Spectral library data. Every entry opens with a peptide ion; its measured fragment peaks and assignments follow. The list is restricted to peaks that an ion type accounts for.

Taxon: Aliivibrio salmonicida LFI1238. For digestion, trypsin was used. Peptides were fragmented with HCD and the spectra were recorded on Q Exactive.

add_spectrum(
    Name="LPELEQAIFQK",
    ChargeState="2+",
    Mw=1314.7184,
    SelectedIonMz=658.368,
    msms=[
    (101.071,24,"immonium Q"),
    (102.055,25,"immonium E"),
    (120.081,100,"immonium F"),
    (129.102,69,"y1-H2O+"),
    (130.086,26,"y1-NH3+"),
    (147.113,38,"y1+"),
    (183.149,29,"a2+"),
    (211.144,22,"b2+"),
    (257.161,7,"y2-H2O+"),
    (258.145,19,"y2-NH3+"),
    (275.171,9,"y2+"),
    (340.186,24,"b3+"),
    (422.240,24,"y3+"),
    (442.230,6,"int. LEQA"),
    (469.230,7,"int. PELE"),
    (535.324,8,"y4+"),
    (601.825,27,"y10++"),
    (606.360,6,"y5+"),
    (668.325,6,"int. PELEQA"),
    (781.409,8,"b7+"),
    (863.461,13,"y7+"),
    (976.546,15,"y8+"),
    (1105.587,8,"y9+")
]
)
P(correct): 99%